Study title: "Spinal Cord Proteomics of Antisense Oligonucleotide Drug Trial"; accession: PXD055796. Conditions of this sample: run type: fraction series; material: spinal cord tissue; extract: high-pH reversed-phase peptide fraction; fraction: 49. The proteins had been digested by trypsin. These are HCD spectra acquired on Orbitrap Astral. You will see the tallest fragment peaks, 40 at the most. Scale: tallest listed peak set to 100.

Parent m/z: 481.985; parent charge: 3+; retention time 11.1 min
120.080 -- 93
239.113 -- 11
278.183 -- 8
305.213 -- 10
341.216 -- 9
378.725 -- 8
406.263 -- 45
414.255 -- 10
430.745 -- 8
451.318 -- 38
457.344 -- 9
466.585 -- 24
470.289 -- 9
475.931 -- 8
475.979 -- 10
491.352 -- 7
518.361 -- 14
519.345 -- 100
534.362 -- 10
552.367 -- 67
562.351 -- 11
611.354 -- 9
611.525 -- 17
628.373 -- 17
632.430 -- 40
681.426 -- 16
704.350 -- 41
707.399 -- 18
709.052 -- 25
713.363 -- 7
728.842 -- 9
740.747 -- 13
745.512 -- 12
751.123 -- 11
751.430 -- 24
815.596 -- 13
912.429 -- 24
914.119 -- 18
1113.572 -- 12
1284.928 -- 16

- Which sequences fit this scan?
  (tmtpro)-TIILFTK(tmtpro)
ID confidence: 99%
Lower-ranked matches: none

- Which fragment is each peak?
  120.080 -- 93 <immonium F>
239.113 -- 11 <unassigned>
278.183 -- 8 <unassigned>
305.213 -- 10 <cleaved tag>
341.216 -- 9 <y3-H2O++>
378.725 -- 8 <unassigned>
406.263 -- 45 <b1>
414.255 -- 10 <unassigned>
430.745 -- 8 <unassigned>
451.318 -- 38 <y1>
457.344 -- 9 <unassigned>
466.585 -- 24 <unassigned>
470.289 -- 9 <unassigned>
475.931 -- 8 <unassigned>
475.979 -- 10 <precursor-H2O+++>
491.352 -- 7 <a2>
518.361 -- 14 <unassigned>
519.345 -- 100 <b2>
534.362 -- 10 <y2-H2O>
552.367 -- 67 <y2>
562.351 -- 11 <unassigned>
611.354 -- 9 <unassigned>
611.525 -- 17 <unassigned>
628.373 -- 17 <unassigned>
632.430 -- 40 <b3>
681.426 -- 16 <y3-H2O>
704.350 -- 41 <unassigned>
707.399 -- 18 <unassigned>
709.052 -- 25 <unassigned>
713.363 -- 7 <unassigned>
728.842 -- 9 <unassigned>
740.747 -- 13 <unassigned>
745.512 -- 12 <b4>
751.123 -- 11 <unassigned>
751.430 -- 24 <unassigned>
815.596 -- 13 <unassigned>
912.429 -- 24 <unassigned>
914.119 -- 18 <unassigned>
1113.572 -- 12 <unassigned>
1284.928 -- 16 <unassigned>

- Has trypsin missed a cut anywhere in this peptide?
  Count: 0.